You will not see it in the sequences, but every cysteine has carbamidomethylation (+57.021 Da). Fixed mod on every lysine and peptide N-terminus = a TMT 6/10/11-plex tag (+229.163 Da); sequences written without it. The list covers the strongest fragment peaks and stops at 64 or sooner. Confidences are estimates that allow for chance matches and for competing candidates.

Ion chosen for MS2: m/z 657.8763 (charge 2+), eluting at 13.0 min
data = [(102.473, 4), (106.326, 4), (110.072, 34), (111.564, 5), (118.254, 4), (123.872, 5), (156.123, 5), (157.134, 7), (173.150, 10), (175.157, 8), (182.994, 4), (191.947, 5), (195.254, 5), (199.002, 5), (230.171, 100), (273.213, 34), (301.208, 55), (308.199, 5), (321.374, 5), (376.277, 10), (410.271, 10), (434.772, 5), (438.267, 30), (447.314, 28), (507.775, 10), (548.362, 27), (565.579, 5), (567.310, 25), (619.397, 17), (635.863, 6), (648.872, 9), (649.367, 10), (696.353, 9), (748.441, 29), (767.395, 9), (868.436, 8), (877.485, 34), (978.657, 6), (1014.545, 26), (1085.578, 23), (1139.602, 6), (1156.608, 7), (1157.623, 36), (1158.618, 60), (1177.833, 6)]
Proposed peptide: AHEEATAK
Reliability: confident
Lower-ranked matches: -
Mods: only the fixed ones
Formula: C51[13C]8H97N13[15N]2O18
Calculated mass: 1313.7345 Da
Precursor mass error: +2.7 ppm
Matched intensity: 68%
Cleavages seen: 7 of 7
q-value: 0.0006
Marked peaks: 376.277 -> y_1, 447.314 -> y_2, 548.362 -> y_3, 619.397 -> y_4, 748.441 -> y_5, 877.485 -> y_6, 1014.545 -> y_7, 507.775 -> y_7²⁺, 301.208 -> b_1, 438.267 -> b_2, 567.310 -> b_3, 696.353 -> b_4, 767.395 -> b_5, 868.436 -> b_6, 273.213 -> a_1, 410.271 -> a_2, 648.872 -> parent-H2O²⁺, 649.367 -> parent-NH3²⁺, 110.072 -> immonium H, 230.171 -> cleaved tag

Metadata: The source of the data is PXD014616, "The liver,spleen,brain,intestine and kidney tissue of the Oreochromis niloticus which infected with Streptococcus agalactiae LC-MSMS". Organism: Oreochromis niloticus niloticus. Conditions of this sample: fraction: 5. Digestion of the proteins employed trypsin. Instrument used: Q Exactive. Fragmentation used: HCD.